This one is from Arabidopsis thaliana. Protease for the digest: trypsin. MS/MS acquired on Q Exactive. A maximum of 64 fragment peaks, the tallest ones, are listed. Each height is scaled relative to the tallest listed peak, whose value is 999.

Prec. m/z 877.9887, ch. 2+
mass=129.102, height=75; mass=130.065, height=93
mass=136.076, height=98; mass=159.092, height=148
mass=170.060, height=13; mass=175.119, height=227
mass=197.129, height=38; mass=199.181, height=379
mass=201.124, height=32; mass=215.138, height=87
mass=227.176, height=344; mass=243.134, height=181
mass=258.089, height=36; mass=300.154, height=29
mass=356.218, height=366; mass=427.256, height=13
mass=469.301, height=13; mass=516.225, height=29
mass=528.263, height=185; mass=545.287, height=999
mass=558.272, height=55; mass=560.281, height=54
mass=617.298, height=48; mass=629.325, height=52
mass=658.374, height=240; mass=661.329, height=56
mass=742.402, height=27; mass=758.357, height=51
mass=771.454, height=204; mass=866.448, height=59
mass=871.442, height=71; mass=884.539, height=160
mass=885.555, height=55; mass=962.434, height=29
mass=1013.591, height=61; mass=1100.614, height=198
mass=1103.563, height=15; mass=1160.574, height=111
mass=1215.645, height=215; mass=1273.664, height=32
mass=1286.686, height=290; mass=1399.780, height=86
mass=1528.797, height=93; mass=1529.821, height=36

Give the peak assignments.
175.12: y_1; 545.29: y_4; 658.37: y_5; 771.45: y_6; 884.54: y_7; 1013.59: y_8; 1100.61: y_9; 1215.65: y_10; 1286.69: y_11; 1399.78: y_12; 1528.80: y_13; 227.18: b_2; 356.22: b_3; 469.30: b_4; 742.40: b_7; 871.44: b_8; 528.26: y_4-17; 199.18: a_2; 215.14: int IE-28; 243.13: int IE; 258.09: int PC(cam); 300.15: int IAD; 427.26: int IEIA

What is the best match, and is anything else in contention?
- IIEIADSELLIPC(cam)IR	confident

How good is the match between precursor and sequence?
Calculation gives m/z 877.9897, hence an error of -1.1 ppm.